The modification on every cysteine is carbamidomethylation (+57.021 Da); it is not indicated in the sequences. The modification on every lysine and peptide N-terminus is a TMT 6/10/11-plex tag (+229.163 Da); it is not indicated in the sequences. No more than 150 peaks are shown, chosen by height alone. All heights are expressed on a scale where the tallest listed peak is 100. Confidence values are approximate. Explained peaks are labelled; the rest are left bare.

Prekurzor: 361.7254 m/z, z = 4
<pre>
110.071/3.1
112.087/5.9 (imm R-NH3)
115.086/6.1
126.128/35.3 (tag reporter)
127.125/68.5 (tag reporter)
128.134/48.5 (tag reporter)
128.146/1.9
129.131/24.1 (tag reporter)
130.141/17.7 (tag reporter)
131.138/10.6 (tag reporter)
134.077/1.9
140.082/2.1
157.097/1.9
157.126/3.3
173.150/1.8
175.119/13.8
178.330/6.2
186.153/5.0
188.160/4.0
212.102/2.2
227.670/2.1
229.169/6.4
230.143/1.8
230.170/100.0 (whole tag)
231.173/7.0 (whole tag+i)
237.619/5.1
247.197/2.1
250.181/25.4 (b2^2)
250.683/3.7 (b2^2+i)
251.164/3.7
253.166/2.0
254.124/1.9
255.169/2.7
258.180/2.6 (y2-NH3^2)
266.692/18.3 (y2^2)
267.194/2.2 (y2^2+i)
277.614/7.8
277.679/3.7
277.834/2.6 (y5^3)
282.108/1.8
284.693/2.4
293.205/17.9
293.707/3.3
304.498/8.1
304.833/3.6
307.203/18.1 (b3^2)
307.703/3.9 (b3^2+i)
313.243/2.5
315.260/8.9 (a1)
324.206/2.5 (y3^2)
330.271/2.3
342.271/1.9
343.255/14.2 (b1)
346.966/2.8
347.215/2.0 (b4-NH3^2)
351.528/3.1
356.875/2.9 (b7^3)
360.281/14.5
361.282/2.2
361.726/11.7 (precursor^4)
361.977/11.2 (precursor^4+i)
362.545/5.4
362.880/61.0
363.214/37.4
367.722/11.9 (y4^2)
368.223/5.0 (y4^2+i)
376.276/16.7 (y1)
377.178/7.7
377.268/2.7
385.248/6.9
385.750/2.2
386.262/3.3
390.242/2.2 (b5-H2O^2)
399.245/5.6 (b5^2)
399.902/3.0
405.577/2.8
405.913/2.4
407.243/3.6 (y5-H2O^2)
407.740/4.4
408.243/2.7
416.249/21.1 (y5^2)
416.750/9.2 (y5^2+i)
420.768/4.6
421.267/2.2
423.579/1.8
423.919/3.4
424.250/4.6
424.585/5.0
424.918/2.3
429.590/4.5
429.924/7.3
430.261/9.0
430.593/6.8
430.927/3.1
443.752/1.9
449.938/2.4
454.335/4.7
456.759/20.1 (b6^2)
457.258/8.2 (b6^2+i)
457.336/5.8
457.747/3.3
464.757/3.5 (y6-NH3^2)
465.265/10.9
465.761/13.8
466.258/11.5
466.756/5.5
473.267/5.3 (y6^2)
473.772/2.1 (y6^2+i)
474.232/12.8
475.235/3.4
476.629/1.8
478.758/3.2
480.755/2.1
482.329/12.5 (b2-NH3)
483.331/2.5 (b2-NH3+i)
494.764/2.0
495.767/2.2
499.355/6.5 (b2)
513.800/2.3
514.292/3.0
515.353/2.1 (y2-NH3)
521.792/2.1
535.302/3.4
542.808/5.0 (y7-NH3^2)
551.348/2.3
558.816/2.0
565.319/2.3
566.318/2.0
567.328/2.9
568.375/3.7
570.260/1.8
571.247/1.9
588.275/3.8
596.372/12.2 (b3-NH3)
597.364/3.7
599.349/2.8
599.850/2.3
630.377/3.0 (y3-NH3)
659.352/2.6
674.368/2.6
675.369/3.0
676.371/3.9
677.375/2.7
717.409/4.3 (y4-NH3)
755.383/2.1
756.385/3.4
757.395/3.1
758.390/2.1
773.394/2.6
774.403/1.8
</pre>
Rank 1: LRNPSDRK (0.99)
Mods: only the fixed ones | Formula: C56[13C]8H112N18[15N]2O17 | Mass error: +0.1 ppm | Cleavages seen: 7 of 7 | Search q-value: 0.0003 | From protein: Vesicle-associated membrane protein-associated protein A (VAPA, Q9P0L0) | Taxon: Homo sapiens | Order not shown by the fragments: none

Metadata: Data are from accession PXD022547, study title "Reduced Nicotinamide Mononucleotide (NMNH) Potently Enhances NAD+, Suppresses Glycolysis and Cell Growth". Source organism: Homo sapiens. The proteins underwent trypsin digestion. Measured on Orbitrap Fusion Lumos (HCD).